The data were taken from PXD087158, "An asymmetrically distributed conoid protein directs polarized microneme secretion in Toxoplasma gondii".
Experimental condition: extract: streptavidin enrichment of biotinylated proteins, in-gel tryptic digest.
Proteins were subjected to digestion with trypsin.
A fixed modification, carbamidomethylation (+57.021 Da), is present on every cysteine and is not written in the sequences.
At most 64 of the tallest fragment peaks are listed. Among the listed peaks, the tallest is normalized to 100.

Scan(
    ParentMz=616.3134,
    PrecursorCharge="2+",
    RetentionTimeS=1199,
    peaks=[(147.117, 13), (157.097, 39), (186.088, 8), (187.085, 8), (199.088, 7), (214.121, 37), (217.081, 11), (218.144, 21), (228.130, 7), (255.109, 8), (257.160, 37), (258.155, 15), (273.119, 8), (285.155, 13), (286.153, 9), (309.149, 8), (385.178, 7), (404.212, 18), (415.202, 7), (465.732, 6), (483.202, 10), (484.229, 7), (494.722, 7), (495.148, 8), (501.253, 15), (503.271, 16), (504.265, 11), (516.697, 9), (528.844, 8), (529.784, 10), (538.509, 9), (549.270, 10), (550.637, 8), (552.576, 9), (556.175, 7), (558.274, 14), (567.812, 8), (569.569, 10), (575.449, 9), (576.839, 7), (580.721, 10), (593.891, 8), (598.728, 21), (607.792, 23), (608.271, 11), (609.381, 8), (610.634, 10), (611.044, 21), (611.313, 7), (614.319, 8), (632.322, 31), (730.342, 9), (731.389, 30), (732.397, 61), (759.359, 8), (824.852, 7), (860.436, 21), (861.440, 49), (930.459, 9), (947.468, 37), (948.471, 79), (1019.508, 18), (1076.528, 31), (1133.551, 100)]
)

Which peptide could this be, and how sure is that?
VGGASEVEVGEAK - 99%

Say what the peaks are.
b(2)+ at 157.097 | int. GGA at 186.088 | b(3)+ at 214.121 | a(4)+ at 257.160 | int. GGAS at 273.119 | b(4)+ at 285.155 | y(4)+ at 404.212 | prec-NH3++ at 607.792 | y(6)-H2O+ at 614.319 | y(6)+ at 632.322 | y(7)+ at 731.389 | y(8)+ at 860.436 | y(9)+ at 947.468